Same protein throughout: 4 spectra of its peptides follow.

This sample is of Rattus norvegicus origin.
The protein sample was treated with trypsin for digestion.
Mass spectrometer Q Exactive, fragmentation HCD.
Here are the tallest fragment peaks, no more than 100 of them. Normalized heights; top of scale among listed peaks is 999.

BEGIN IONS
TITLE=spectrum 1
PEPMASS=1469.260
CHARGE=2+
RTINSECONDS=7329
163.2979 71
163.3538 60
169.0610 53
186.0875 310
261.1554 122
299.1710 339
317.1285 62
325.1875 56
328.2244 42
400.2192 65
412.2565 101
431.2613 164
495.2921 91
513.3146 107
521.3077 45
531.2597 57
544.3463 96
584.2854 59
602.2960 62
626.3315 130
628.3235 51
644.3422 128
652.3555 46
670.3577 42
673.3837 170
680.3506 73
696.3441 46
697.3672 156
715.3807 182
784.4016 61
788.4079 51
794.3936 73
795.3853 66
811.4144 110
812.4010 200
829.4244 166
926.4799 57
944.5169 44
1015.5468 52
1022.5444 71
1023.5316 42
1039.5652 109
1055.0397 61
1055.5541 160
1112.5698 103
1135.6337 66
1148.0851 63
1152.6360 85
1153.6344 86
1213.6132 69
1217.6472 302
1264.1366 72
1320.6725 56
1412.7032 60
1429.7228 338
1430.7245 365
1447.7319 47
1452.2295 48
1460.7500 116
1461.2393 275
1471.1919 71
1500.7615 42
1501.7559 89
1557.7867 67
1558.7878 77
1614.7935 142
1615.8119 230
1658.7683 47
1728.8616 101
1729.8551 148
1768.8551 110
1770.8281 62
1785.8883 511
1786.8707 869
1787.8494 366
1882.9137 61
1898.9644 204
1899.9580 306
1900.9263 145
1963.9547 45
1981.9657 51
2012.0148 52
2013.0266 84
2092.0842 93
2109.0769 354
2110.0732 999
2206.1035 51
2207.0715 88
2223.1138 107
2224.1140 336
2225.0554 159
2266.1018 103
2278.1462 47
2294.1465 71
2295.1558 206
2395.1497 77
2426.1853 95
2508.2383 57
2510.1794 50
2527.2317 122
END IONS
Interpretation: GQILTMANPIIGNGGAPDTTARDELGLNK, high
Peak labels:
261.1554 y2
431.2613 y4
544.3463 y5
673.3837 y6
788.4079 y7
944.5169 y8
1015.5468 y9
1217.6472 y11
1429.7228 y13
1500.7615 y14
1557.7867 y15
1614.7935 y16
1728.8616 y17
1785.8883 y18
1898.9644 y19
2012.0148 y20
2109.0769 y21
1055.0397 y21^2
2223.1138 y22
2294.1465 y23
186.0875 b2
299.1710 b3
412.2565 b4
644.3422 b6
715.3807 b7
829.4244 b8
926.4799 b9
1039.5652 b10
1152.6360 b11
1412.7032 y13-NH3
1768.8551 y18-NH3
2092.0842 y21-NH3
2206.1035 y22-NH3
2508.2383 y25-H2O
169.0610 b2-NH3
495.2921 b5-H2O
626.3315 b6-H2O
697.3672 b7-H2O
811.4144 b8-H2O
812.4010 b8-NH3
1022.5444 b10-NH3
1135.6337 b11-NH3
1460.7500 parent-NH3^2
317.1285 int. MAN
325.1875 int. NPI
328.2244 int. ILT
1153.6344 b11 13C
1430.7245 y13 13C
1461.2393 parent-NH3^2 13C
1558.7878 y15 13C
1729.8551 y17 13C
1899.9580 y19 13C
2013.0266 y20 13C

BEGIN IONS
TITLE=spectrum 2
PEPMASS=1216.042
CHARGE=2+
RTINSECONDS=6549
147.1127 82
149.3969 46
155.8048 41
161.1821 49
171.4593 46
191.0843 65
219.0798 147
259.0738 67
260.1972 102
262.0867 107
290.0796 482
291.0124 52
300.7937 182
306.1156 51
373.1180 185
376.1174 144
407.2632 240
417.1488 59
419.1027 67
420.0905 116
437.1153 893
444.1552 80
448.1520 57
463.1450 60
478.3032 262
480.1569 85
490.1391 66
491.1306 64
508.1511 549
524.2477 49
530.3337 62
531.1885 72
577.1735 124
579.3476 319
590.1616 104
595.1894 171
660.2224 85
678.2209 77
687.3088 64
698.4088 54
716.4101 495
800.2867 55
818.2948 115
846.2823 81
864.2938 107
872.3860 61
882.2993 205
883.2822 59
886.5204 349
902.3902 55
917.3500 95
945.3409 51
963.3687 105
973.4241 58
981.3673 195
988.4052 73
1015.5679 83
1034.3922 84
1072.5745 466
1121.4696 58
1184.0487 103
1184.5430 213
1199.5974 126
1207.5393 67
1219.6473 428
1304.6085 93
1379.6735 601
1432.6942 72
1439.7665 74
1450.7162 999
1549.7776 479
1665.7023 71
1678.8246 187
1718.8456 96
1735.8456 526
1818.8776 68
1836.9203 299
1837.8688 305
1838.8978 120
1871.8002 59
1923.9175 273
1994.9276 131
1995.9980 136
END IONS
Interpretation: C[Carbamidomethyl]EM[Oxidation]ASTGEVAC[Carbamidomethyl]FGEGIHTAFLK, high
Peak labels:
147.1127 y1
260.1972 y2
407.2632 y3
478.3032 y4
579.3476 y5
716.4101 y6
886.5204 y8
1015.5679 y9
1072.5745 y10
1219.6473 y11
1379.6735 y12
1450.7162 y13
1549.7776 y14
1678.8246 y15
1735.8456 y16
1836.9203 y17
1923.9175 y18
1994.9276 y19
290.0796 b2
437.1153 b3
508.1511 b4
595.1894 b5
882.2993 b8
981.3673 b9
698.4088 y6-H2O
1432.6942 y13-H2O
1718.8456 y16-NH3
1818.8776 y17-H2O
373.1180 b3-CH4SO
419.1027 b3-H2O
444.1552 b4-CH4SO
490.1391 b4-H2O
531.1885 b5-CH4SO
577.1735 b5-H2O
678.2209 b6-H2O
818.2948 b8-CH4SO
864.2938 b8-H2O
963.3687 b9-H2O
988.4052 b10-CH4SO
1034.3922 b10-H2O
262.0867 a2
480.1569 a4
1207.5393 parent-NH3^2
191.0843 int. M[Oxidation]A-CO
219.0798 int. M[Oxidation]A

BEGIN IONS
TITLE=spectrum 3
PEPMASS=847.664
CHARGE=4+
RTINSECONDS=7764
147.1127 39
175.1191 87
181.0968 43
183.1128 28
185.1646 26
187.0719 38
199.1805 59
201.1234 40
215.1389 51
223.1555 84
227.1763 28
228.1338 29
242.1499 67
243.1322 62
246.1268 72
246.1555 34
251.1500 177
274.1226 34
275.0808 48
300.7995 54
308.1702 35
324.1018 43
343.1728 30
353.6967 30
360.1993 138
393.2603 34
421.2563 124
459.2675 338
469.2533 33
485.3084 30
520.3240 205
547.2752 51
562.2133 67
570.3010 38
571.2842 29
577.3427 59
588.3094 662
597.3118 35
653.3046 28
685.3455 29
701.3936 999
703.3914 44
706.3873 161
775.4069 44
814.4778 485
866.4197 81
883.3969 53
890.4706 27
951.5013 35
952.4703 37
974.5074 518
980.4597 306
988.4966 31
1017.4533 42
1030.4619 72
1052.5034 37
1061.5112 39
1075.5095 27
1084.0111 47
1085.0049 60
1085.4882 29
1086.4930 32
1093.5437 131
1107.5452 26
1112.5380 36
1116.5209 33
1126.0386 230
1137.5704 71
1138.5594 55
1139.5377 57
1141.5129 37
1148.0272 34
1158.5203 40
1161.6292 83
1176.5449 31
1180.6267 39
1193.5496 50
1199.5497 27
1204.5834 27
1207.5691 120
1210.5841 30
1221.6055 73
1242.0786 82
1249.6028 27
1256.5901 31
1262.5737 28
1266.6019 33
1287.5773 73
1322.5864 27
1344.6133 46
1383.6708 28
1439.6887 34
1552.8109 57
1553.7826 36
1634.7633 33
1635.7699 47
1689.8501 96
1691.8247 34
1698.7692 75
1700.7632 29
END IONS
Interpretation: HLGIVGEC[Carbamidomethyl]NIQFALHPTSM[Oxidation]EYC[Carbamidomethyl]IIEVNAR, high
Peak labels:
175.1191 y1
246.1555 y2
360.1993 y3
459.2675 y4
588.3094 y5
701.3936 y6
814.4778 y7
974.5074 y8
1137.5704 y9
1266.6019 y10
1698.7692 y14
1084.0111 y18^2
1204.5834 y20^2
251.1500 b2
308.1702 b3
421.2563 b4
520.3240 b5
577.3427 b6
706.3873 b7
353.6967 b7^2
866.4197 b8
980.4597 b9
1093.5437 b10
547.2752 b10^2
1221.6055 b11
1439.6887 b13
1552.8109 b14
1689.8501 b15
1061.5112 b19^2
1126.0386 b20^2
1207.5691 b21^2
1287.5773 b22^2
343.1728 y3-NH3
570.3010 y5-H2O
571.2842 y5-NH3
1249.6028 y10-NH3
1075.5095 y18-NH3^2
1139.5377 y19-NH3^2
1052.5034 b19-H2O^2
223.1555 a2
393.2603 a4
952.4703 a9
187.0719 int. GE
199.1805 int. II-CO
215.1389 int. IE-CO
227.1763 int. II
228.1338 int. NI
242.1499 int. IQ
243.1322 int. IE
246.1268 int. C[Carbamidomethyl]I-CO
274.1226 int. C[Carbamidomethyl]I
275.0808 int. C[Carbamidomethyl]N
324.1018 int. YC[Carbamidomethyl]
469.2533 int. FALH
562.2133 int. PTSM[Oxidation]E

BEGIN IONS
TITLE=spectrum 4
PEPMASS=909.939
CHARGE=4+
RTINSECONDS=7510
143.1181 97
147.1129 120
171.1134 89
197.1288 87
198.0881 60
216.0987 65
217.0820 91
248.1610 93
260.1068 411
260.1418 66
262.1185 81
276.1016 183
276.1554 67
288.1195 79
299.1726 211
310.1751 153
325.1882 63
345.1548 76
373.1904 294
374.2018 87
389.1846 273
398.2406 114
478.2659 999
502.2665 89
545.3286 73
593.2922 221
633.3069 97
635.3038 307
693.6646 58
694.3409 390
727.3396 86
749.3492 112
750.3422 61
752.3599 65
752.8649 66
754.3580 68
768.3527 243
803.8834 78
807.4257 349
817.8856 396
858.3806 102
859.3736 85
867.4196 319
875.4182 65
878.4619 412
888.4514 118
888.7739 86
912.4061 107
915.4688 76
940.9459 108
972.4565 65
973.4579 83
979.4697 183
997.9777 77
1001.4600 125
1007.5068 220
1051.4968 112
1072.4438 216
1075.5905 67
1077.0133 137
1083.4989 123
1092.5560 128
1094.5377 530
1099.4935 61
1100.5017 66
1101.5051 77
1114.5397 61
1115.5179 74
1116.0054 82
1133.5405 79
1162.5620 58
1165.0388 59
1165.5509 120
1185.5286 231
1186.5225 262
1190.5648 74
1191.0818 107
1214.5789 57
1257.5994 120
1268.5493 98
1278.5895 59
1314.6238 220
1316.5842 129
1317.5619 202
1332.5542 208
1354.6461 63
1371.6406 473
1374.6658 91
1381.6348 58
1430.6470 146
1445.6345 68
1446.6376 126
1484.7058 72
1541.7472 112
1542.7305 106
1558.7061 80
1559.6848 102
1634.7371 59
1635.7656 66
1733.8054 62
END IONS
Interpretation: MKGYSFGHPSSVAGEVVFNTGLGGYSEALTDPAYK, high
Peak labels:
147.1129 y1
310.1751 y2
478.2659 y4
593.2922 y5
694.3409 y6
807.4257 y7
878.4619 y8
1007.5068 y9
1094.5377 y10
1257.5994 y11
1314.6238 y12
1371.6406 y13
1484.7058 y14
1541.7472 y15
260.1418 b2
1278.5895 b12
768.3527 b15^2
817.8856 b16^2
1733.8054 b17
867.4196 b17^2
940.9459 b18^2
997.9777 b19^2
1077.0133 b21^2
1133.5405 b22^2
1190.5648 b24^2
143.1181 int. VA-CO
171.1134 int. VA
198.0881 int. NT-H2O
216.0987 int. NT
217.0820 int. SE
262.1185 int. FN
288.1195 int. SEA
Likely interfering peptide: MQLIM[Oxidation]LC[Carbamidomethyl]YNPDFEK, charge 2, m/z 909.41; its peaks: b2 260.1068, y2 276.1554, b3 373.1904, b5 633.3069, y5 635.3038, y6 749.3492, y7 912.4061, y8 1072.4438, y9 1185.5286, y10 1332.5542, y11 1445.6345

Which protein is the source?
Carbamoyl-phosphate synthase [ammonia], mitochondrial (Cps1, P07756).

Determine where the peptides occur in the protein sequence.
MKGYSFGHPSSVAGEVVFNTGLGGYSEALTDPAYK (56-90), GQILTMANPIIGNGGAPDTTARDELGLNK (91-119), HLGIVGECNIQFALHPTSMEYCIIEVNAR (690-718), CEMASTGEVACFGEGIHTAFLK (1327-1348).

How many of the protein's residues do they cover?
115 of 1500 residues, which is 8%.